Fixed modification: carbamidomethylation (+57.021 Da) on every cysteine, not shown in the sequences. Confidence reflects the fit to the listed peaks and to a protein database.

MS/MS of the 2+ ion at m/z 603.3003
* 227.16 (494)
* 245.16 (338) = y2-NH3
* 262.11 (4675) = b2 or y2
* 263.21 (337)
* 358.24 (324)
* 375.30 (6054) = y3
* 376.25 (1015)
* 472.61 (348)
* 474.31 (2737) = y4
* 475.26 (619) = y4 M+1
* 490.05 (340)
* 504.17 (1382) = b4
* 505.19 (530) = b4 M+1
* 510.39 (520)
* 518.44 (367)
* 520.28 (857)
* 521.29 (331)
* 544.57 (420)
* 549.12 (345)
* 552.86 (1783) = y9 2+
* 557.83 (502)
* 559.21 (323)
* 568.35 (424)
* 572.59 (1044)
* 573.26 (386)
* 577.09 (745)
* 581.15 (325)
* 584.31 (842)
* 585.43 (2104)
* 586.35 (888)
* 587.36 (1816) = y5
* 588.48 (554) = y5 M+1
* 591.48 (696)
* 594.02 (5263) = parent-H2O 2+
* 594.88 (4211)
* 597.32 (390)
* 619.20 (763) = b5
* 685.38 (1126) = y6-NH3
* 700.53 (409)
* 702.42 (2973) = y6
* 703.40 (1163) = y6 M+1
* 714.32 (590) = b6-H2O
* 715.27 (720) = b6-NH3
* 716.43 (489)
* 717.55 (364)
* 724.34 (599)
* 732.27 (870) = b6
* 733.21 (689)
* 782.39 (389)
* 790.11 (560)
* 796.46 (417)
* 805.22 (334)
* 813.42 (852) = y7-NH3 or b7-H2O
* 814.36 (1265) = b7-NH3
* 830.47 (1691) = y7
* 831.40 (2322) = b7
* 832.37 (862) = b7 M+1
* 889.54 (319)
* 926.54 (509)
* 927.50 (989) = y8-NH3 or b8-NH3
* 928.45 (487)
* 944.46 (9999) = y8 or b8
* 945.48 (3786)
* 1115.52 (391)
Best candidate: TCNQDLVLSR (99%)
Calculated monoisotopic mass: 1204.5870 Da
Precursor mass error: -0.8 ppm
Matched intensity: 65%
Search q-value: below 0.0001
Observed mass: 1204.586 Da

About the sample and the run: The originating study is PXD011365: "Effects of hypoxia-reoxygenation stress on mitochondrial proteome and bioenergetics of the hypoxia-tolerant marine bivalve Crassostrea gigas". Organism(s): Magallana gigas. Recorded for this sample: material: gill mitochondria; extract: phosphoprotein-enriched mitochondrial proteins. The proteins underwent trypsin digestion. MS2 resolution: low (0.5 m/z tolerance).